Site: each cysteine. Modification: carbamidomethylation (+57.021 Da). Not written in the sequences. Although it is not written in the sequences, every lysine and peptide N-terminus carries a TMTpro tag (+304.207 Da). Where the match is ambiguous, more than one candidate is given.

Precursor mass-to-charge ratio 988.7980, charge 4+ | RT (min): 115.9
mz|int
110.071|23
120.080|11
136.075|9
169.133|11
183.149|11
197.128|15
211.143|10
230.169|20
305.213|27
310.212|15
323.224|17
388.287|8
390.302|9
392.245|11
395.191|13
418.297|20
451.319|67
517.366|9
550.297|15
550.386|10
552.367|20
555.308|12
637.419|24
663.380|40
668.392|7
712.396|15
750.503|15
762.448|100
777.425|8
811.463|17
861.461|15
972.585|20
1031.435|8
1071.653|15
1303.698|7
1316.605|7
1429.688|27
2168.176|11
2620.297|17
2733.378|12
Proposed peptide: MNIVPIVNTNDAVVPPAEPNSDLQGVNVISVK
Confidence: 90%
Mods: only the fixed ones | Theoretical neutral mass: 3951.1636 Da | Precursor error: -0.2 ppm | Source protein: Delta-1-pyrroline-5-carboxylate synthase (Aldh18a1, Q9Z110) | Residues: 213-244 | Species: Mus musculus | Observed mass: 3951.163 Da
Interpreted peaks:
- 169.133: int. VP-CO
- 183.149: int. PI-CO
- 197.128: int. VP
- 211.143: int. PI
- 305.213: intact tag
- 310.212: y3-H2O^2
- 395.191: int. PPAE
- 451.319: y1
- 550.297: b2
- 550.386: y2
- 637.419: y3
- 663.380: b3
- 750.503: y4
- 762.448: b4
- 972.585: b6
- 1071.653: b7
- 2168.176: y18

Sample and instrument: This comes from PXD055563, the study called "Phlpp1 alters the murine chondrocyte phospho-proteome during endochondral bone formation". Species of origin: Mus musculus. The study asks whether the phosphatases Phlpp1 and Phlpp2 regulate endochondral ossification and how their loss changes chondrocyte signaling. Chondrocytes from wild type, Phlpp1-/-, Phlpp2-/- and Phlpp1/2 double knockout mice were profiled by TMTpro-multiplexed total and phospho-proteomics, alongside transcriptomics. The protease used was trypsin. Data acquired on Orbitrap Fusion Lumos.